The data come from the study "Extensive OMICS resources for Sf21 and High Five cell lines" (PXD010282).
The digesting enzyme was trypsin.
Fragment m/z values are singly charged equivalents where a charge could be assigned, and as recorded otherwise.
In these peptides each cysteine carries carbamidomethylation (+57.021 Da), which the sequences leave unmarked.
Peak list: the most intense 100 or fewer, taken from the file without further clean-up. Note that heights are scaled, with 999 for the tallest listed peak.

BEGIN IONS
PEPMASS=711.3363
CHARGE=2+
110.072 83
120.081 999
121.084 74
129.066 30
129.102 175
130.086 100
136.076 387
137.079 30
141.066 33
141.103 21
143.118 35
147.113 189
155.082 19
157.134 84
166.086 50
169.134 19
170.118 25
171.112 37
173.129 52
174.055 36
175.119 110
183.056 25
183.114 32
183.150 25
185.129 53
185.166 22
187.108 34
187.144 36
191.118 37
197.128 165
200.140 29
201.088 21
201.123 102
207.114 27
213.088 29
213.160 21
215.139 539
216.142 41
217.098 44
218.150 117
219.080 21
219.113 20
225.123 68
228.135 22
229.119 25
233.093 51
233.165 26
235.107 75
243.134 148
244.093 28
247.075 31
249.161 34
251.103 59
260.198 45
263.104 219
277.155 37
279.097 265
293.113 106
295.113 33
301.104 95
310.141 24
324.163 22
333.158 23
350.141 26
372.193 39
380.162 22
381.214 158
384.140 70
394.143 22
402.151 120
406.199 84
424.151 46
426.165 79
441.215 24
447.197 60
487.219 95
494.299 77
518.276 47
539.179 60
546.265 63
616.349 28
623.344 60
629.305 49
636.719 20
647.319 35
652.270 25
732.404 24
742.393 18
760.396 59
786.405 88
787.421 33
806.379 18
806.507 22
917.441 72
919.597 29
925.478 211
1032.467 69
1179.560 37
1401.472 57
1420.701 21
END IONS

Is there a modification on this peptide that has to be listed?
No, none to report.

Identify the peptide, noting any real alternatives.
ELFDMYELYAK
Match probability: 99%

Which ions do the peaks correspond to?
120.081 imm F | 121.084 imm F+i | 129.102 y1-18 | 130.086 y1-17 | 136.076 imm Y | 137.079 imm Y+i | 147.113 y1 | 200.140 y2-18 | 201.123 y2-17 | 207.114 int. YA-28 | 215.139 a2 | 216.142 a2+i | 218.150 y2 | 219.080 int. DM-28 | 225.123 b2-18 | 235.107 int. YA | 243.134 b2 | 247.075 int. DM | 249.161 int. LY-28 | 263.104 int. FD | 277.155 int. LY | 293.113 int. YE | 295.113 int. MY | 372.193 b3-18 | 381.214 y3 | 394.143 int. FDM | 406.199 int. YEL | 424.151 int. MYE | 487.219 b4-18 | 494.299 y4 | 539.179 int. DMYE | 623.344 y5 | 786.405 y6 | 917.441 y7 | 1032.467 y8